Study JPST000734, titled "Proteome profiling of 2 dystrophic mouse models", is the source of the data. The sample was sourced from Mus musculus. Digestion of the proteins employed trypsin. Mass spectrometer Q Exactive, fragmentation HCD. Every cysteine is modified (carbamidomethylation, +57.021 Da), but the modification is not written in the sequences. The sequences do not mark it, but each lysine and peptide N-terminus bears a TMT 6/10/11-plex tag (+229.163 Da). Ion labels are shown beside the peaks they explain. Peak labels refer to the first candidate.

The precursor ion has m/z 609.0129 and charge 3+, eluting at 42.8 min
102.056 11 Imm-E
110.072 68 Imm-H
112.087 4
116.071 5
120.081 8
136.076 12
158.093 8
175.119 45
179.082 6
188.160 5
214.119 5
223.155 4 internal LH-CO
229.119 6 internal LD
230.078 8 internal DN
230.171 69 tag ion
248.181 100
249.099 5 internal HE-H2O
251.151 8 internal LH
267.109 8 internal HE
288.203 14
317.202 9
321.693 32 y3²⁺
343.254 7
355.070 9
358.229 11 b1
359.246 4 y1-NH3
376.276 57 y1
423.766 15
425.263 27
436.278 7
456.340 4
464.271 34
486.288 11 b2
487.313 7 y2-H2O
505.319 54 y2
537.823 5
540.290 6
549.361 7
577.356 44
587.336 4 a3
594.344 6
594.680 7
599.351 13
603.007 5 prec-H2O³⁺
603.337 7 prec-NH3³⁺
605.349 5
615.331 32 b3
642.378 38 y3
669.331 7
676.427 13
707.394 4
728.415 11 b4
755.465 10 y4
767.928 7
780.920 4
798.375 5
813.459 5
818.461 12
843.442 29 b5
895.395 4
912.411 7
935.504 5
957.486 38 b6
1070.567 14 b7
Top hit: QQELDNLLHEK, probability 99%
Mods: only the fixed ones; Formula: C74[13C]8H135N19[15N]2O25; Precursor mass error: +1.2 ppm; Share of listed intensity explained: 53%; Bond coverage: 10 of 10; Protein: Transducin beta-like protein 3 (Tbl3, Q8C4J7); Location: 654-664